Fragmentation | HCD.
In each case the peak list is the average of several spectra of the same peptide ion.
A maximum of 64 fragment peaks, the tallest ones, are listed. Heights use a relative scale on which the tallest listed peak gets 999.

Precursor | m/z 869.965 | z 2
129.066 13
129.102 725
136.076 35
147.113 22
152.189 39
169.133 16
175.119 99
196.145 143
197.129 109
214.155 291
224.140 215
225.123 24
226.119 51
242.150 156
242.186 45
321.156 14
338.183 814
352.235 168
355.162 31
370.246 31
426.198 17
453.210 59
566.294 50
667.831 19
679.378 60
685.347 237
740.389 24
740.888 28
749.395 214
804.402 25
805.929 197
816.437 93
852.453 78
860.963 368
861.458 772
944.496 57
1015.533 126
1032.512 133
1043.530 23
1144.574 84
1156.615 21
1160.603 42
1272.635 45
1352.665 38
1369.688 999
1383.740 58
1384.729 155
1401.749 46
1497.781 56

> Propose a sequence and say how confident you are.
QLKPQEAQHLLDYR (near certain)

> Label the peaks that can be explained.
175.12 (y(1)); 338.18 (y(2)); 453.21 (y(3)); 566.29 (y(4)); 679.38 (y(5)); 816.44 (y(6)); 944.50 (y(7)); 1015.53 (y(8)); 1144.57 (y(9)); 1272.64 (y(10)); 1369.69 (y(11)); 685.35 (y(11)²⁺); 1497.78 (y(12)); 749.40 (y(12)²⁺); 242.15 (b(2)); 370.25 (b(3)); 1401.75 (b(12)); 321.16 (y(2)-NH3); 1352.67 (y(11)-NH3); 740.39 (y(12)-H2O²⁺); 740.89 (y(12)-NH3²⁺); 224.14 (b(2)-H2O); 225.12 (b(2)-NH3); 352.24 (b(3)-H2O); 1043.53 (b(9)-NH3); 1156.62 (b(10)-NH3); 1383.74 (b(12)-H2O); 1384.73 (b(12)-NH3); 214.16 (a(2)); 860.96 (parent-H2O²⁺); 861.46 (parent-NH3²⁺); 226.12 (int PQ); 242.19 (int LK); 355.16 (int PQE); 426.20 (int PQEA); 136.08 (imm Y)

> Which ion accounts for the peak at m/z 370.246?
mz=370.246; ion=b(3); description=the first 3 residues (QLK), charge 1+

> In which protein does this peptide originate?
G/U mismatch-specific DNA glycosylase (mug, P0A9H1), residues 50 to 63.

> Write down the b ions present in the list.
b2, b3 and b12.